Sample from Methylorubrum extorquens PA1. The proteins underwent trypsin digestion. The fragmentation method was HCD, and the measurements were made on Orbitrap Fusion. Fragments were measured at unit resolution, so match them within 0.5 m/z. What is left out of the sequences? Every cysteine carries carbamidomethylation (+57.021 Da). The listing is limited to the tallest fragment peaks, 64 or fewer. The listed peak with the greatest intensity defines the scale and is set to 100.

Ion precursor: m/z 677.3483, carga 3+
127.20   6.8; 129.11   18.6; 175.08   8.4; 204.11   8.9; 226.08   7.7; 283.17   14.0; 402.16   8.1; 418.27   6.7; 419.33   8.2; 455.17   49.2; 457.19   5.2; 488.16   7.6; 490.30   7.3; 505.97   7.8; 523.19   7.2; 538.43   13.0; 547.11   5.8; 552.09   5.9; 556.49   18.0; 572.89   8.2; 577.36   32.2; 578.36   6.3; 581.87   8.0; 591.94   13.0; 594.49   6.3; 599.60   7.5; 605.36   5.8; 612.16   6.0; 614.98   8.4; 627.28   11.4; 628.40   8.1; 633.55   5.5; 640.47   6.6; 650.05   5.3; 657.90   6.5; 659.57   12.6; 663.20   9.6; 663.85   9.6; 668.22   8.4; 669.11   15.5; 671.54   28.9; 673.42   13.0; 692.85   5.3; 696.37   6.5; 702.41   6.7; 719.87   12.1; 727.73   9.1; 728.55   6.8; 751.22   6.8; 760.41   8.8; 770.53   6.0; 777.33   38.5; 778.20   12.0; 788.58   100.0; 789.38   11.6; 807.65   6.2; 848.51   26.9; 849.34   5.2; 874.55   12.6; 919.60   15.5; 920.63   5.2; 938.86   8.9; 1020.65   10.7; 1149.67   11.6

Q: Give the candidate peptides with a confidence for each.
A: GPKGDPGSKGETAATVSAPFR
Confidence in the match: 0.99
Competing matches: n/a

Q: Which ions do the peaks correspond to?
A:
mz,ion
788.58,y16^2
455.17,b5
777.33,y7
577.36,y5
671.54,prec-H2O^3
848.51,y8
556.49,b12^2
669.11,b15-H2O^2
919.60,y9
283.17,b3
591.94,b13^2
874.55,y18^2
778.20,y7 M+1
1149.67,y11
627.28,b14^2
1020.65,y10
727.73,b16^2
938.86,y19^2
760.41,y7-NH3
668.22,y13^2
175.08,y1
419.33,y3
402.16,y3-NH3
505.97,b11^2
490.30,y4
127.20,a2
702.41,y14-H2O^2
696.37,b8
578.36,y5 M+1
849.34,y8 M+1
920.63,y9 M+1

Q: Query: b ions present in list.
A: b3, b5, b8, b11, b12, b13, b14 and b16.

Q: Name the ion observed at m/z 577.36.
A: The peak at m/z 577.36 is assigned to y5, which represents the last 5 residues (SAPFR), charge 1+.

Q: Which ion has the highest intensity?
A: m/z: 788.58 | Ion: y16^2 | Description: the last 16 residues (PGSKGETAATVSAPFR), charge 2+